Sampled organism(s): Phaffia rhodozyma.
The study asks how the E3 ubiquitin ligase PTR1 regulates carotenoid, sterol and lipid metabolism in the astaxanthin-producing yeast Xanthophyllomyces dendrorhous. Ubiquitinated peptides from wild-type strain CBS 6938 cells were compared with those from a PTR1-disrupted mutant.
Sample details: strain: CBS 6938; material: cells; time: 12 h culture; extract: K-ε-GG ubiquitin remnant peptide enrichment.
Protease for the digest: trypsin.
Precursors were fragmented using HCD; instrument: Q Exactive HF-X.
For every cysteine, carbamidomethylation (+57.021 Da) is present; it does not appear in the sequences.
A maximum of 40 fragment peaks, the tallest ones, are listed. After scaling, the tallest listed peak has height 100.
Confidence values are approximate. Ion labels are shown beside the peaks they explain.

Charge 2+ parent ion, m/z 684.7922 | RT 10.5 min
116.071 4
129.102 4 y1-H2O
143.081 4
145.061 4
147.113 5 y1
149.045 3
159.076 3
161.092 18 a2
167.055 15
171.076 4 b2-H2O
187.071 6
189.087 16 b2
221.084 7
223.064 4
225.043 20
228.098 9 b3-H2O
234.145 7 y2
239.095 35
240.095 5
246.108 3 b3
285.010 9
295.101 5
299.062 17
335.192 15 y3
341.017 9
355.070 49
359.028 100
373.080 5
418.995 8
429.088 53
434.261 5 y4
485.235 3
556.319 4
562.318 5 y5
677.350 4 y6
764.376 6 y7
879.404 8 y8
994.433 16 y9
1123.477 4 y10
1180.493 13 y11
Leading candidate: TSGEDDSDQVTSK (confident)
PTMs: none
Error: +0.7 ppm
Bonds covered: 11 of 12
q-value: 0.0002
Species: Phaffia rhodozyma
Measured neutral mass: 1367.570 Da
Residues the ladder does not order: T1-S2